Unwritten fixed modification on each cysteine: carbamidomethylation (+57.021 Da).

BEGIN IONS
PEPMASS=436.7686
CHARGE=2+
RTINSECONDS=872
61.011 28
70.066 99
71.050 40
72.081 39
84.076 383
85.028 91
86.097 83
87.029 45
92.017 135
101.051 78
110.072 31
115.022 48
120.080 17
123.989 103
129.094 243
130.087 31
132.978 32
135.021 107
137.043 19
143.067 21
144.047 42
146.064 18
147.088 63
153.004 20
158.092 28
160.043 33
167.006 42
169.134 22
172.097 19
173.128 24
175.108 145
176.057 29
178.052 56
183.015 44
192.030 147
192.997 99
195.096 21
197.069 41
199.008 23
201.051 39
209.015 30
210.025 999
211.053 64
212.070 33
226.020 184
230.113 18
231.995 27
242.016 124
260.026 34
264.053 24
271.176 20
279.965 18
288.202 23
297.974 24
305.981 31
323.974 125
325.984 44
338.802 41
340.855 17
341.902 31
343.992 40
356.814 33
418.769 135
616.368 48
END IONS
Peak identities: y(2) +LR (288.20) | y(5) +TQV (616.37) | y(1)-NH3 (158.09) | y(2)-NH3 (271.18) | immonium V (72.08) | immonium L/I (86.10)
Possible identities:
- KQTQVLR, 0.85
PTMs: none
Elemental formula: C37H69N13O11
Cleavages seen: 2 of 6
Protein match: Phospholipid-transporting ATPase IA (Atp8a1, P70704)
Residues: 133-139
Species: Mus musculus

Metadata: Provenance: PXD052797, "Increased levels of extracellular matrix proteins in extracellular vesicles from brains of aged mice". The sample originates from Mus musculus. Recorded for this sample: strain: C57BL/6J; material: brain extracellular vesicles. Peptides were produced with trypsin as the protease. Source instrument: Q Exactive HF.